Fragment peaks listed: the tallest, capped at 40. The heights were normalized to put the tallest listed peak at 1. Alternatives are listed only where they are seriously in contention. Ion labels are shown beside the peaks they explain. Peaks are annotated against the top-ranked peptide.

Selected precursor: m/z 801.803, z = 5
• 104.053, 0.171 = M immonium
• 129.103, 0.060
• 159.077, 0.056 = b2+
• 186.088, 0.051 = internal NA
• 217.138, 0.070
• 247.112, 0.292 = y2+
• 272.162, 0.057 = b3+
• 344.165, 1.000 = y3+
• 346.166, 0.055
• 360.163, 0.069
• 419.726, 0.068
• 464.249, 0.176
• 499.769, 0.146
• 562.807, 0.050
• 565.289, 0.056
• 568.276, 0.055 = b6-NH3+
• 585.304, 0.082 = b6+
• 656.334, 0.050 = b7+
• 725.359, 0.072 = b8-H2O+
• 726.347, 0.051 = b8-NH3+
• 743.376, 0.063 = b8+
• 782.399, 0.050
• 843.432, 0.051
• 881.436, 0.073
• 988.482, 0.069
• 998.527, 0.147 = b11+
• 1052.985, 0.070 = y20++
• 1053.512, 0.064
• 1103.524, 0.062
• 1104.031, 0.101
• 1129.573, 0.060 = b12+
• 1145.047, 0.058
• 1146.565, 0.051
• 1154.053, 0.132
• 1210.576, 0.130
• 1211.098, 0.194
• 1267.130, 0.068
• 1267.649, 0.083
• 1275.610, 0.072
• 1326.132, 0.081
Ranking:
1. SALQNAASIAAMILTTETLVAEKPEKEKDTGM[+15.9949]GGGMPPM	tentative
2. SALQNAASIAAMILTTETLVAEKPEKEKDTGMGGGM[+15.9949]PPM	tentative
From protein: Chaperonin GroEL (groEL, A0A1M6E6S5)
Residues: 501-539

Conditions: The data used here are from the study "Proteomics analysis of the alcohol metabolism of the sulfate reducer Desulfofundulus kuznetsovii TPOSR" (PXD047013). Sample species: Desulfofundulus sp. TPOSR. Experimental condition: strain: TPOSR (DSM 110707); genome: GCF_011393055.1; material: cells; treatment: lactate (20 mM) as electron donor; time: mid-exponential phase. Proteins were proteolysed with trypsin. For these measurements the instrument was Orbitrap Exploris 480 and fragmentation was done by HCD.